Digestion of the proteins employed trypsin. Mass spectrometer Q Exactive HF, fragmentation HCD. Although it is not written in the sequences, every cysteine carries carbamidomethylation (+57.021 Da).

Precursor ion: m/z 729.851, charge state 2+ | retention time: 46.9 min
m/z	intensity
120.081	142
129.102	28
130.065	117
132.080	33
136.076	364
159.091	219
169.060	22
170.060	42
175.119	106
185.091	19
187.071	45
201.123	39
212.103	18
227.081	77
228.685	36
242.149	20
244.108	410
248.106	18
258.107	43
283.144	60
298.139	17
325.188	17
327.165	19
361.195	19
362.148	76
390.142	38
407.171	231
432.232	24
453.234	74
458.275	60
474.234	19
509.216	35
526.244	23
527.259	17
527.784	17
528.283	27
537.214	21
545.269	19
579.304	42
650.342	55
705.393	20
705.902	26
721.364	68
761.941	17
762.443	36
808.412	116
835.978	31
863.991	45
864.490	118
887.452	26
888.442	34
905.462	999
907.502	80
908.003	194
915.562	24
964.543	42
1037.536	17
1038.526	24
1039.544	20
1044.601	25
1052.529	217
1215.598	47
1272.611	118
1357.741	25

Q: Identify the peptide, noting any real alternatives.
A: WGYFPSAAFAWR, 99%

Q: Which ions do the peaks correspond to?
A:
y1: 175.12
y2: 361.20
y3: 432.23
y4: 579.30
y5: 650.34
y7: 808.41
y8: 905.46
y8²⁺: 453.23
y9: 1052.53
y10: 1215.60
y11: 1272.61
b2: 244.11
b3: 407.17
y8-H2O: 887.45
y8-NH3: 888.44
int. PS: 185.09
int. PSAA: 327.17
int. PSAAF: 474.23
int. PSAAFA: 545.27
immonium F: 120.08
immonium Y: 136.08
immonium W: 159.09

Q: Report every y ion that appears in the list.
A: y1, y2, y3, y4, y5, y7, y8, y9, y10 and y11.